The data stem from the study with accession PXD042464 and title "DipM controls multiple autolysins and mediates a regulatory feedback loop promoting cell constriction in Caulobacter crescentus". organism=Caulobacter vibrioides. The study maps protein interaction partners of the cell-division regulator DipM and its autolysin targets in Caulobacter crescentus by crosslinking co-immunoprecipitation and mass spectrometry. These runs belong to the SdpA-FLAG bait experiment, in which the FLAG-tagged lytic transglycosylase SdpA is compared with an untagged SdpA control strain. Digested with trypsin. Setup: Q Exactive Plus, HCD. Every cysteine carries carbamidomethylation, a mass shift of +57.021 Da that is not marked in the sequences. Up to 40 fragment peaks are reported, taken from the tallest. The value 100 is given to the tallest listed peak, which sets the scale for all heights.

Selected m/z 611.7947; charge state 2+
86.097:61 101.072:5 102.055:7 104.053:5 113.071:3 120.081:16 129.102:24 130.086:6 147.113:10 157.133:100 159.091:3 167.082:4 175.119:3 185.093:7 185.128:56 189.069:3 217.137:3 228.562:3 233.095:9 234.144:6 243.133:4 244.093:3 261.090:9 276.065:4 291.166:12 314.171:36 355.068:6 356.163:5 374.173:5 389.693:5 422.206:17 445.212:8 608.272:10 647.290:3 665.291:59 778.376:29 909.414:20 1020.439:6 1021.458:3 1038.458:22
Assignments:
* 147.113 = y1 +K
* 234.144 = y2 +S
* 291.166 = y3 +G
* 422.206 = y4 +M
* 608.272 = y6 +GE
* 665.291 = y7 +G
* 778.376 = y8 +L
* 389.693 = y8²⁺
* 909.414 = y9 +M
* 1038.458 = y10 +E
* 185.128 = b2 +AI
* 314.171 = b3 +E
* 445.212 = b4 +M
* 129.102 = y1-H2O
* 130.086 = y1-NH3
* 157.133 = a2
* 189.069 = internal-MG
* 233.095 = internal-EM-CO
* 243.133 = internal-IE
* 244.093 = internal-GGE
* 261.090 = internal-EM
* 356.163 = internal-IEM-H2O
* 374.173 = internal-IEM
* 86.097 = L/I immonium
* 102.055 = E immonium
* 104.053 = M immonium
Peptide: AIEMLGGEMGSK (secure)
Calculated monoisotopic mass: 1221.5733 Da | Error: +1.2 ppm | Intensity explained: 88% | Source protein: Fumarate hydratase class II (fumC, Q9A6I5) | Residues: 114-125 | Residues whose order the peaks leave open: A1-I2, G7-E8